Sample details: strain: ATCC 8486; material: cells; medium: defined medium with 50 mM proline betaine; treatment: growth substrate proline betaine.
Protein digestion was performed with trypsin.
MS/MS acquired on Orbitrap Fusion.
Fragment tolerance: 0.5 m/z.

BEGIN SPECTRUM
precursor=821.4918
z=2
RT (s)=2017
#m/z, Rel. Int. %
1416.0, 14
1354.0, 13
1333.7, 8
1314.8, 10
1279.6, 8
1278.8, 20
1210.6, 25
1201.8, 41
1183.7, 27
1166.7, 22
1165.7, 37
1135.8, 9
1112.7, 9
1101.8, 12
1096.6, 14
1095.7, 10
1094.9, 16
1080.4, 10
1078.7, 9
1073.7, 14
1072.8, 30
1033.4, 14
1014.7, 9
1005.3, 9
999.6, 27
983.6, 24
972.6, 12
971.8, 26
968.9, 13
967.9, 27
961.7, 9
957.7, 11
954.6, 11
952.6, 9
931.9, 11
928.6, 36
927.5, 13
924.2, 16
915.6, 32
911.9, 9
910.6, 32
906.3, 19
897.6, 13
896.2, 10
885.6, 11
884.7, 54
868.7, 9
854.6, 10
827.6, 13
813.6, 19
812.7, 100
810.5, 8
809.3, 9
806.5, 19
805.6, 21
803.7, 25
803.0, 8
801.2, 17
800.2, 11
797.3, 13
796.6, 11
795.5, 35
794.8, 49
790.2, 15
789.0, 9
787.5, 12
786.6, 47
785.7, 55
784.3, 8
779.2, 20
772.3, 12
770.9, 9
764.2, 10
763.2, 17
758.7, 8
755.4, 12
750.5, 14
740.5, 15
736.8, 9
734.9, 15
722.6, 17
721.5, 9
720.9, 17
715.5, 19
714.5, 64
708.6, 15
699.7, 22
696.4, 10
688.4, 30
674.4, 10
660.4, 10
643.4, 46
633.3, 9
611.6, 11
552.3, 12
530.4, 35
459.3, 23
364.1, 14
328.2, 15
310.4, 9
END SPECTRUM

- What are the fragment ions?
  y5 at 459.3 | y6 +A at 530.4 | y7 +I at 643.4 | y8 +A at 714.5 | y9 +I at 827.6 | y10 +G at 884.7 | y12 +TS at 1072.8 | y13 +E at 1201.8 | y14 +I at 1314.8 | y15 +T at 1416.0 | y15²⁺ at 708.6 | b3 +ILT at 328.2 | b9 at 928.6 | b10 +A at 999.6 | b11 +I at 1112.7 | b12 +A at 1183.7 | y11-NH3 at 954.6 | b7-H2O at 740.5 | b9-H2O at 910.6 | b12-H2O at 1165.7 | precursor-H2O²⁺ at 812.7 | y8 iso1 at 715.5 | y10 iso1 at 885.6 | y12 iso1 at 1073.7 | b12-H2O iso1 at 1166.7

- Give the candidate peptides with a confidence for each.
  #1 ILTIETSGIAIAAVAAK (0.99)

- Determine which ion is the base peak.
  m/z 812.7 is precursor-H2O²⁺: the whole peptide after loss of water.

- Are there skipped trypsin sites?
  No missed cleavages.

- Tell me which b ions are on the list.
  b3, b9, b10, b11 and b12.